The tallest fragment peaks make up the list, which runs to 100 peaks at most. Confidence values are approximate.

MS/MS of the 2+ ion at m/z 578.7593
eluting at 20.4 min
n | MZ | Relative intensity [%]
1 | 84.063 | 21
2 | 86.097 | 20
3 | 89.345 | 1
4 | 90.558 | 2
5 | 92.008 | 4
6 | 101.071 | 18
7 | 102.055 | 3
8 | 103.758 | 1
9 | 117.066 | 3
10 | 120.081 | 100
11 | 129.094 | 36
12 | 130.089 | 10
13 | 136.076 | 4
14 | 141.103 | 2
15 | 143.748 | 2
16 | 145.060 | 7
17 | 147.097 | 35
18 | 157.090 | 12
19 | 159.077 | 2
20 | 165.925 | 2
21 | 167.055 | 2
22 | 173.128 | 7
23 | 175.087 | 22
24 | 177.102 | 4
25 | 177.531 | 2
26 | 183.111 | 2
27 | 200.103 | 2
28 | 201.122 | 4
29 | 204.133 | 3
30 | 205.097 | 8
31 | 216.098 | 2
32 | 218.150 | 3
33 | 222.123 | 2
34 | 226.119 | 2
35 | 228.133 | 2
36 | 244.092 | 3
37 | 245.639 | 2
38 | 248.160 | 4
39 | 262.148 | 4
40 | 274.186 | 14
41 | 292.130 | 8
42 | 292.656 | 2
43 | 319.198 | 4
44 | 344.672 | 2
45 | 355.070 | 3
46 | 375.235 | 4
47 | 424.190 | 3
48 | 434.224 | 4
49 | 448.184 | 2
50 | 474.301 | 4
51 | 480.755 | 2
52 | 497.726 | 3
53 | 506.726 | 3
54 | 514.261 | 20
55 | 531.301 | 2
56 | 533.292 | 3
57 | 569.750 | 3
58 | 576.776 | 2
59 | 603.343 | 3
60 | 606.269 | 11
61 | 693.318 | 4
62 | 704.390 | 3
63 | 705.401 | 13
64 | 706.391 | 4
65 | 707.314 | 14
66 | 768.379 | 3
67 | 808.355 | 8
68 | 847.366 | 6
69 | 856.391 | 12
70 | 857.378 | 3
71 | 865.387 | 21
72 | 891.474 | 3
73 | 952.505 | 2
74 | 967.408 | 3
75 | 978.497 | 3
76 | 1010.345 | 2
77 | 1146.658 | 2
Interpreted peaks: 248.160 is y2 +TK, 319.198 is y3 +A, 434.224 is y4 +D, 606.269 is y6 +GD, 707.314 is y7 +T, 808.355 is y8 +T, 865.387 is y9 +G, 506.726 is y10^2 +F, 145.060 is b2 +SG, 292.130 is b3 +F, 847.366 is y9-18, 424.190 is y9-18^2, 497.726 is y10-18^2, 117.066 is a2, 569.750 is prec-18^2, 120.081 is F immonium
ID: SGFGTTGDDATK
Certainty: secure, 99%
Mods: none
Monoisotopic mass: 1155.5044 Da
Matched intensity: 35%
Order taken from the database: S1-G2, G7-D8, T11-K12

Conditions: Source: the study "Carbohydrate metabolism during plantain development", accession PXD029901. Sample from Musa AAB Group. Recorded for this sample: material: fruit pulp; extract: phenol extraction, ammonium acetate precipitation, tryptic digest. Enzymatic digestion was performed using trypsin. Data acquired on Q Exactive.